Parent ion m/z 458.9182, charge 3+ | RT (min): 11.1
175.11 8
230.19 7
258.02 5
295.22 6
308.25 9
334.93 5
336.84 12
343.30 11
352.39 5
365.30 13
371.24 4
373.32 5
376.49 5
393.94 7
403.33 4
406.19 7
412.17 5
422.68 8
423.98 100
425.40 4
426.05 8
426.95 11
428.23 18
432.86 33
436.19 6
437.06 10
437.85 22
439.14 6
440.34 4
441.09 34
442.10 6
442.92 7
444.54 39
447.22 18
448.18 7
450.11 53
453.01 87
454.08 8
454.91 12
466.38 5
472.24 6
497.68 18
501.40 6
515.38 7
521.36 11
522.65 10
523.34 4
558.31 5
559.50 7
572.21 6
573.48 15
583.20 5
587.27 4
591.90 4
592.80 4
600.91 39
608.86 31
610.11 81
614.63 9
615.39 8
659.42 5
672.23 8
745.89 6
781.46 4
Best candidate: (tmt)-TLGGGGGGGSGGRR (0.99)
PTMs: a TMT 6/10/11-plex tag on the N-terminus
Formula: C51[13C]4H96N21[15N]O19
Explained intensity: 29%
Bonds covered: 7 of 13
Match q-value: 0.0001
Source protein: SRC kinase signaling inhibitor 1 (Srcin1, Q9QWI6)
Measured neutral mass: 1373.733 Da
Identified fragments: 453.01 -> prec-18^3, 444.54 -> b2, 600.91 -> b13^2, 437.85 -> y11^2, 428.23 -> y4-17, 365.30 -> b7^2, 336.84 -> b6^2, 522.65 -> y13^2 or b12^2, 308.25 -> b5^2, 175.11 -> y1, 501.40 -> b3, 558.31 -> b4

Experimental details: organism=Mus musculus. Lysates acetone precipitated, reduced, alkylated, trypsin digested, TMT labelled and mixed, high pH reversed-phase fractionated into 24 concatenated fractions; nanoLC C18 on Orbitrap Fusion Lumos in SPS-MS3 mode. enzyme=trypsin. MS/MS fragmentation: CID. Expect fragment mass errors of up to 0.5 m/z.